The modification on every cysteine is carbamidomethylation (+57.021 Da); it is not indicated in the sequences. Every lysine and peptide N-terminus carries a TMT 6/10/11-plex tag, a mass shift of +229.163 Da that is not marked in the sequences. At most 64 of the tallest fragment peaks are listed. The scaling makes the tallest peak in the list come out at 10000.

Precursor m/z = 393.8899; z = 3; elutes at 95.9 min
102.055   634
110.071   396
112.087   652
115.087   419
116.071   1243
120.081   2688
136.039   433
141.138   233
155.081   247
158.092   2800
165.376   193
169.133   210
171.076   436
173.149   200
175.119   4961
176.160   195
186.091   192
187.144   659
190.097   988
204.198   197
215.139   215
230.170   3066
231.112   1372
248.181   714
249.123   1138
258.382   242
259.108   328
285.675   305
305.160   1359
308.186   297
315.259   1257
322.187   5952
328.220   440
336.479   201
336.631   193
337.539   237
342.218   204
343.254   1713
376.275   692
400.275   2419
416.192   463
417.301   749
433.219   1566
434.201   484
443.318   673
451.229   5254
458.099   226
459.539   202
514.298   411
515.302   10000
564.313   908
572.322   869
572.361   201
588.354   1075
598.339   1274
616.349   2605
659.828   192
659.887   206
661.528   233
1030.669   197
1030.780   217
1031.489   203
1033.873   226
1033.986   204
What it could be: {"IGDTIEFR": "very high"}
Modifications: only the fixed ones | Chemical formula: C50[13C]4H87N12[15N]O16 | Monoisotopic mass: 1178.6498 Da | Precursor mass error: -1.7 ppm | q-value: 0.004 | Protein: NADH-cytochrome b5 reductase 3 (Cyb5r3, Q9DCN2) | Taxon: Mus musculus | Residues the ladder does not order: none
Annotation: 102.055 is Imm-E | 112.087 is Imm-R-NH3 | 120.081 is Imm-F | 158.092 is y1-NH3 | 175.119 is y1 | 187.144 is internal TI-CO | 215.139 is internal TI | 230.170 is tag ion | 305.160 is y2-NH3 | 315.259 is a1 | 322.187 is y2 | 343.254 is b1 | 400.275 is b2 | 433.219 is y3-H2O | 434.201 is y3-NH3 | 451.229 is y3 | 515.302 is b3 | 564.313 is y4 | 588.354 is a4 | 598.339 is b4-H2O | 616.349 is b4

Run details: The sample was sourced from Mus musculus. Experimental condition: material: primary lung fibroblasts; tmt channels: control, hypoosmotic, hyperosmotic, low temperature, high temperature (duplicates) mixed in one run. The sample was digested using trypsin. Setup: Q Exactive, HCD.